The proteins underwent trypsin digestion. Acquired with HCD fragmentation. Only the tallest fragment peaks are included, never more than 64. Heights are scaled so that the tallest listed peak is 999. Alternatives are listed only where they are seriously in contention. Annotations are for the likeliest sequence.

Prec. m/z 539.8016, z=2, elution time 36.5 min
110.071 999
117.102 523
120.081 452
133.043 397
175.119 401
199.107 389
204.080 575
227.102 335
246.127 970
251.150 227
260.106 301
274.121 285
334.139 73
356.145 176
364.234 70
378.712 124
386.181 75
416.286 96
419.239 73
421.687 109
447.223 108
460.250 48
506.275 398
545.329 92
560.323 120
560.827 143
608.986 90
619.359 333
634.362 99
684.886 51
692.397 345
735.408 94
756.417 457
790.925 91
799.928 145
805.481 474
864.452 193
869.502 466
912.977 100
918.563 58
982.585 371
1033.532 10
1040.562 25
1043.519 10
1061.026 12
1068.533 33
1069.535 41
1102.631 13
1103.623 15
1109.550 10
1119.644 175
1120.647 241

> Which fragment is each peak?
416.286 y4 | 545.329 y5 +E | 692.397 y6 +F | 805.481 y7 +I | 918.563 y8 +L | 274.121 b2 +C(+57.02)L | 133.043 a1 | 246.127 a2 | 334.139 internal FEG | 447.223 internal IFEG | 120.081 imm(F)

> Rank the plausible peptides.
{"C(+57.02)LIFEGLVK": "99%"}

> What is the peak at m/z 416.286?
m/z 416.286 represents y4, namely the last 4 residues (GLVK), charge 1+.

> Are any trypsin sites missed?
There are none.